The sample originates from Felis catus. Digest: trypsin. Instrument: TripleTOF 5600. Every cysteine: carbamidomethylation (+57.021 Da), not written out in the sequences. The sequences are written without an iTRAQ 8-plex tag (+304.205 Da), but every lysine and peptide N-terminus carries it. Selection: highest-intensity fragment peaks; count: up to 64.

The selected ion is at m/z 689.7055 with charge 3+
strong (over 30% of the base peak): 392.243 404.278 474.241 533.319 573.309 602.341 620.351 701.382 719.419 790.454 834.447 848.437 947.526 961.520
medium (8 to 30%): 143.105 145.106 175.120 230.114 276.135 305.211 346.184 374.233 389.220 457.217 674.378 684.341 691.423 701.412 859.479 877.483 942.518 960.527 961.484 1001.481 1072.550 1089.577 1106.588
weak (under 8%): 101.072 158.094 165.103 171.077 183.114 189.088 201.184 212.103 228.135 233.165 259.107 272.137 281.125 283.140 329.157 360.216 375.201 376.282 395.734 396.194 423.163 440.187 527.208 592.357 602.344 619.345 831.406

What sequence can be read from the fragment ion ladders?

The precursor ion (m/z 689.7055, charge 3+) has a neutral mass of 2066.095 Da.

y series, read from the C-terminus, beginning at water plus a proton (19.018):
y1 175.120: +156.102 = R
y3 346.184: +171.064 = possibly G + N (order not shown)
y4 474.241: +128.057 = Q
y5 573.309: +99.068 = V
y6 701.382: +128.073 = Q
y7 848.437: +147.055 = F
y8 961.520: +113.083 = L/I
y9 1089.577: +128.057 = Q
How far from the last y ion to MH+? 977.52 = a gap that this step does not resolve

b series from the N-terminal end, starting value H+ (1.007):
b1 404.278: +403.271 = V with the terminal +304.21
b2 533.319: +129.041 = E
b3 620.351: +87.032 = S
b4 719.419: +99.068 = V
b5 790.454: +71.035 = A
b6 877.483: +87.029 = S
b8 1106.588: +229.105 = possibly Q + T (order not shown)

From b 877.483, y 1089.577 and the neutral mass: 101.05 = T

Putting the steps together: VESVASTQLFQVQ[171.064 Da]R. This is not a full sequence. L stands for leucine or isoleucine, which have the same mass.

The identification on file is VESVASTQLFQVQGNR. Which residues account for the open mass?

- GN: calculated 171.064, observed 171.064
The whole peptide comes to 2066.106 Da, against 2066.095 measured.

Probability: 0.99
Peak labels:
ion	m/z
y7	848.437
b4	719.419
y6	701.382
b3	620.351
b5	790.454
b1	404.278
y5	573.309
b2	533.319
y8	961.520
y4	474.241
y1	175.120
y3	346.184
FQ internal	276.135
y6-NH3	684.341
b6-H2O	859.479
y9	1089.577
a4	691.423
b6	877.483
y4-NH3	457.217
b8	1106.588
TQ internal	230.114
intact tag	305.211
b7-H2O	960.527
y9-NH3	1072.550
b4-H2O	701.412
QLF internal	389.220
TQ-H2O internal	212.103
a3	592.357
ST-H2O internal	171.077
y7-NH3	831.406
b3-H2O	602.344
y1-NH3	158.094
a1	376.282
y3-NH3	329.157
y2-NH3	272.137
QV internal	228.135
FQV internal	375.201
ST internal	189.088